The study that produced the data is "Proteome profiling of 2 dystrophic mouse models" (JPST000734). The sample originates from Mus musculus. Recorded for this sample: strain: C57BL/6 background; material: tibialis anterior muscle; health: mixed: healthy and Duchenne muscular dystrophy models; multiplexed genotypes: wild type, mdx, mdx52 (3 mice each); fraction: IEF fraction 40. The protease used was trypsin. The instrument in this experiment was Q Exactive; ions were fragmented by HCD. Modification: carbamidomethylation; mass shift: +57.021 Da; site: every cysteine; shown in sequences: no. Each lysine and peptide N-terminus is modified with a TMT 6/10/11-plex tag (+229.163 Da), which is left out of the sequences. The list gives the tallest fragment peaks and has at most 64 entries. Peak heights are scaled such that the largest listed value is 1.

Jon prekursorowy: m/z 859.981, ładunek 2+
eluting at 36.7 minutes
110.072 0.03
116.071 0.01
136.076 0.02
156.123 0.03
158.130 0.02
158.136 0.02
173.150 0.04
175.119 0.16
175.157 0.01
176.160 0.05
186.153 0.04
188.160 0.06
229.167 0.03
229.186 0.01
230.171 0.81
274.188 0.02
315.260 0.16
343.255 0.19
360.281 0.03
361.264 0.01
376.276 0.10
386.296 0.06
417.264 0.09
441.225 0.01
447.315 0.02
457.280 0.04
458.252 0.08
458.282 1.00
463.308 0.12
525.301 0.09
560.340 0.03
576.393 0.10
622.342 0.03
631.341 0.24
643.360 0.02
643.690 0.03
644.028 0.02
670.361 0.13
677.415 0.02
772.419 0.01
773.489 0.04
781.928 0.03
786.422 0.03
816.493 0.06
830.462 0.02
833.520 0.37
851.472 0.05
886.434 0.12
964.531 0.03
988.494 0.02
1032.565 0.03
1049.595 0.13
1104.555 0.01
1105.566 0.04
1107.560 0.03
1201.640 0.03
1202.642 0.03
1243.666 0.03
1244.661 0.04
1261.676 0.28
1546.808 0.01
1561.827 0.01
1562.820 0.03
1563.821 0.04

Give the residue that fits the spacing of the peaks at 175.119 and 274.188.
Difference 99.069, in line with valine (V) (residue mass 99.068).

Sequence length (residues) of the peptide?
Length: 10 residues.

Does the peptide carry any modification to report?
Yes, list oxidation on W8.

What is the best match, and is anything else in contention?
1) LDPDTDKW(ox)VR (90%)

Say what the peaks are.
  175.119 y(1)+
  274.188 y(2)+
  833.520 y(4)+
  1049.595 y(6)+
  525.301 y(6)++
  1261.676 y(8)+
  631.341 y(8)++
  343.255 b(1)+
  458.282 b(2)+
  670.361 b(4)+
  886.434 b(6)+
  458.252 y(3)-H2O+
  816.493 y(4)-NH3+
  1032.565 y(6)-NH3+
  1243.666 y(8)-H2O+
  315.260 a(1)+
  851.472 parent-NH3++
  560.340 internal KW(ox)
  786.422 internal PDTDK
  988.494 internal PDTDKW(ox)
  230.171 intact tag
  1244.661 y(8)-H2O+ isotope

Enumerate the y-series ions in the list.
y1, y2, y4, y6 and y8.